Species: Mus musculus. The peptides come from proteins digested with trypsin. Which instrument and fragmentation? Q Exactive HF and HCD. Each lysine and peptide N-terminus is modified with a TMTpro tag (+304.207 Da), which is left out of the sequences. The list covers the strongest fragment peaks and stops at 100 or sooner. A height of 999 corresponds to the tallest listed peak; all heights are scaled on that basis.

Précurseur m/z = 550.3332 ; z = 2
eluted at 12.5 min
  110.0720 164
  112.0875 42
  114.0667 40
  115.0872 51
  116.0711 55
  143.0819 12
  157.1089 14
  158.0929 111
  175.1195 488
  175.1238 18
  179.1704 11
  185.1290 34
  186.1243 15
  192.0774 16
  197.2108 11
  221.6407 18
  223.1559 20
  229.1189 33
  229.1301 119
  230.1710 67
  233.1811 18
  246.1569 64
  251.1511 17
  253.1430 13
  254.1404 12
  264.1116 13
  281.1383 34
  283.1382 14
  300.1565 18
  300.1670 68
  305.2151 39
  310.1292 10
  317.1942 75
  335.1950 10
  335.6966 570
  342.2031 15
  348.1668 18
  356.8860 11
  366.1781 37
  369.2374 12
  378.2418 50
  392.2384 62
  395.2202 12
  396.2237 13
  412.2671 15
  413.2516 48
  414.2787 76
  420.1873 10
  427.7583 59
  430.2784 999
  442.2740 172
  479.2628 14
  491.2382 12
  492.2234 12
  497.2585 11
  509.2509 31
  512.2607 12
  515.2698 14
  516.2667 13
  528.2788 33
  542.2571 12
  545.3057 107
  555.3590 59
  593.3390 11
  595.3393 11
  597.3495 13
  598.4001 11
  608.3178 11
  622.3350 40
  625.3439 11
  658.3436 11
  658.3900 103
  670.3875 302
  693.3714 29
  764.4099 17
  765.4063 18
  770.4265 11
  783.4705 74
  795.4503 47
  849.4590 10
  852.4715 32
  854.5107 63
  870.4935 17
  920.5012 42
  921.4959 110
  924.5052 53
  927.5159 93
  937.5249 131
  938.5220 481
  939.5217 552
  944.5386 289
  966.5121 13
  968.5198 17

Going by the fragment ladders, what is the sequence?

Given a precursor m/z of 550.3332 and a charge of 2+, the neutral mass equals 1098.652 Da.

Here is the y series, read from the C-terminus and starting from water plus a proton (19.018):
y1 175.1195: +156.1017 = R
y2 246.1569: +71.0374 = A
y3 317.1942: +71.0373 = A
y4 430.2784: +113.0842 = L/I
y5 545.3057: +115.0273 = D
y6 658.3900: +113.0843 = L/I
The whole peptide (MH+) lies 441.27 above the last y ion, matching H with the terminal +304.21

Series: b; read from: N-terminus; start: a proton (1.007):
b1 442.2740: +441.2667 = H with the terminal +304.21
b2 555.3590: +113.0850 = L/I
b3 670.3875: +115.0285 = D
b4 783.4705: +113.0830 = L/I
b5 854.5107: +71.0402 = A
MH+ minus water minus the last b ion: 227.14 = a gap, perhaps A + R, or L/I + N, or Q + V

The match is the peptide HLDLAAR. Its calculated mass is 1098.647 Da. Telling L from I takes more than these masses.

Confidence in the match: very strong
Identified fragments:
H immonium: 110.0720
R-NH3 immonium: 112.0875
internal AA-CO: 115.0872
internal AA: 143.0819
y1-H2O: 157.1089
y1-NH3: 158.0929
y1: 175.1195
internal LA: 185.1290
internal LD: 229.1189
y2-NH3: 229.1301
y2: 246.1569
internal DLA: 300.1565
y3-NH3: 300.1670
cleaved tag: 305.2151
y3: 317.1942
internal LDL: 342.2031
b4²⁺: 392.2384
y4-H2O: 412.2671
y4-NH3: 413.2516
a1: 414.2787
b5²⁺: 427.7583
y4: 430.2784
b1: 442.2740
y5-NH3: 528.2788
y5: 545.3057
b2: 555.3590
y6: 658.3900
b3: 670.3875
b4: 783.4705
b5: 854.5107